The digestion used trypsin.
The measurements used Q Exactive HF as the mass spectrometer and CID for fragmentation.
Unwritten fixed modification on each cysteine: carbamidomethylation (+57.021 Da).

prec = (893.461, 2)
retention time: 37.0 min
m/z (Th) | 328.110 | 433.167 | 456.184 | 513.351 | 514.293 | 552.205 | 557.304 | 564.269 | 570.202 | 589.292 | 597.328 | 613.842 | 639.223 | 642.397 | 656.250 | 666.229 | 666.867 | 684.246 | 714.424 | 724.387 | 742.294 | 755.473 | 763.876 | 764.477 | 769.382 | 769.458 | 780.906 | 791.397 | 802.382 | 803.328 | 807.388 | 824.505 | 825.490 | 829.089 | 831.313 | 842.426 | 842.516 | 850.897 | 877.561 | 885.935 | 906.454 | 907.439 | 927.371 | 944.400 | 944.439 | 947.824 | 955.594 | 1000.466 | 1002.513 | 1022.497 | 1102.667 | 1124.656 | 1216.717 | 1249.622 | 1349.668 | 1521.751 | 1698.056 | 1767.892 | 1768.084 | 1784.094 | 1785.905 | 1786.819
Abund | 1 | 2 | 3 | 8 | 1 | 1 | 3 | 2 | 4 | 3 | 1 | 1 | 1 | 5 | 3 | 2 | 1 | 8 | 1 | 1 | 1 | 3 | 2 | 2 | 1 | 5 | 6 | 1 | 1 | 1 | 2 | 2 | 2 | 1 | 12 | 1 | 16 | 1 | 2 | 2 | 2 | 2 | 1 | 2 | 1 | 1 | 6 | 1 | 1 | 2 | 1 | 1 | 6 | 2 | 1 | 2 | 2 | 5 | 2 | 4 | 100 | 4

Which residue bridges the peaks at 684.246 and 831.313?
The spacing of 147.067 matches phenylalanine (F), whose residue mass is 147.068.

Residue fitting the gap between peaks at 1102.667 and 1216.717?
The spacing of 114.050 matches asparagine (N), whose residue mass is 114.043.

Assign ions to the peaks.
y4+ 513.351; y5+ +E 642.397; y6+ +L 755.473; y7+ +S 842.516; y8+ +I 955.594; y9+ +F 1102.667; y10+ +N 1216.717; b5+ 570.202; b6+ +N 684.246; b7+ +F 831.313; b8+ +I 944.400; y7-H2O+ 824.505; y7-NH3+ 825.490; b5-H2O+ 552.205; b6-H2O+ 666.229; b8-NH3+ 927.371; a6+ 656.250; p+ 1785.905

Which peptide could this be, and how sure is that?
[-17.0265]-QDLDDNFISLEPLRK
Probability correct: 99%
Could also be: none close

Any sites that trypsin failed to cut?
Total missed: 1 (after R14).

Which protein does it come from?
Antiviral innate immune response effector IFIT1 (Ifit1, Q64282), residues 185 to 199.